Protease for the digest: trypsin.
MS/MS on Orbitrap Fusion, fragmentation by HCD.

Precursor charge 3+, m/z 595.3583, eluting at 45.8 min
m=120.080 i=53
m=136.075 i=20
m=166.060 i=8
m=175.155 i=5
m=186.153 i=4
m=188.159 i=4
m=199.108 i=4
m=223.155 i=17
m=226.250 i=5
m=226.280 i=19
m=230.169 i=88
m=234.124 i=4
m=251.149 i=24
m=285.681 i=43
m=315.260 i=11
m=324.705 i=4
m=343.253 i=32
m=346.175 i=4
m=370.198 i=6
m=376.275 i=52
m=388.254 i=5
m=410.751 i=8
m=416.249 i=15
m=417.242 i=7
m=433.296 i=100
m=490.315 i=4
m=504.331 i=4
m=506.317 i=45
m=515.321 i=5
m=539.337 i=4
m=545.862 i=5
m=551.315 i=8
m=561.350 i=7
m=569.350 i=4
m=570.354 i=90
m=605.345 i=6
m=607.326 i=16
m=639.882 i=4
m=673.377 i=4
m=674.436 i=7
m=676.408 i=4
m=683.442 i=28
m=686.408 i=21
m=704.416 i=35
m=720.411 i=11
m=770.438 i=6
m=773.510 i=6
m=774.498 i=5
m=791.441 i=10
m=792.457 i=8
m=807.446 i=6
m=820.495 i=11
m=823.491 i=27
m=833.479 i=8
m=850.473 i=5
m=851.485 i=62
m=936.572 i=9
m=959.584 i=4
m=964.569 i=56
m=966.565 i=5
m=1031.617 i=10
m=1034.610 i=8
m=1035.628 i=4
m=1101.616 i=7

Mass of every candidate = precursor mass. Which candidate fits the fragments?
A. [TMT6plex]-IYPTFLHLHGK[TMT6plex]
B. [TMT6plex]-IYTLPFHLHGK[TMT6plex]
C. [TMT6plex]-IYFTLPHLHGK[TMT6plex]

A, sequence [TMT6plex]-IYPTFLHLHGK[TMT6plex].

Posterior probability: 0.99
Interpreted peaks: 433.296 = y2; 570.354 = y3; 230.169 = cleaved tag; 851.485 = b5; 964.569 = b6; 120.080 = imm F; 376.275 = y1; 506.317 = b2; 285.681 = y3++; 704.416 = b4; 343.253 = b1; 683.442 = y4; 823.491 = a5; 251.149 = int LH; 686.408 = b4-H2O; 136.075 = imm Y; 223.155 = int LH-CO; 315.260 = a1; 820.495 = y5; 936.572 = a6; 551.315 = b7++; 833.479 = b5-H2O; 410.751 = y5++; 1101.616 = b7; 639.882 = y9++; 346.175 = int PTF; 199.108 = int PT